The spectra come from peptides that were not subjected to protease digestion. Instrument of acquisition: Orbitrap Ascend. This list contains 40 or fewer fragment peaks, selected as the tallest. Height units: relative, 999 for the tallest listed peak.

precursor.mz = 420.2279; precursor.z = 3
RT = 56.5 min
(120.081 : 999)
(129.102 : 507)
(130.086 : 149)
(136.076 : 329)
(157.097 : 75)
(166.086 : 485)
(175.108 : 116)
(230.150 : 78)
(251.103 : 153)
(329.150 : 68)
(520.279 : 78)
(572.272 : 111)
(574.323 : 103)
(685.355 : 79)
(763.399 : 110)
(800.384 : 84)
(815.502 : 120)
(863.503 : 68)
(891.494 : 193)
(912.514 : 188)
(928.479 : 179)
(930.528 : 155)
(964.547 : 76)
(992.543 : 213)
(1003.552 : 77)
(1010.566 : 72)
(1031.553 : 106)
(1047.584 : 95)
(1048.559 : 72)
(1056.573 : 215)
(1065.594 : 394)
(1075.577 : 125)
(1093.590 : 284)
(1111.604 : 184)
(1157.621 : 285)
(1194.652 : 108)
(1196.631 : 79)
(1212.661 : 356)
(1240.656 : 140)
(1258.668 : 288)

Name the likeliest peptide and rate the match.
TTKKDLKDYF (confidence 99%)

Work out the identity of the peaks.
120.081  imm. F
136.076  imm. Y
157.097  b3-H2O++
166.086  y1
175.108  a2
230.150  b4++
329.150  y2
520.279  y8-NH3++
572.272  y4
574.323  b5
685.355  y5
800.384  y6
815.502  b7
912.514  b8-H2O
928.479  y7
930.528  b8
1056.573  y8
1065.594  a9
1075.577  b9-H2O
1093.590  b9
1157.621  y9
1258.668  precursor

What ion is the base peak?
m/z 120.081 is imm. F: the immonium ion of phenylalanine.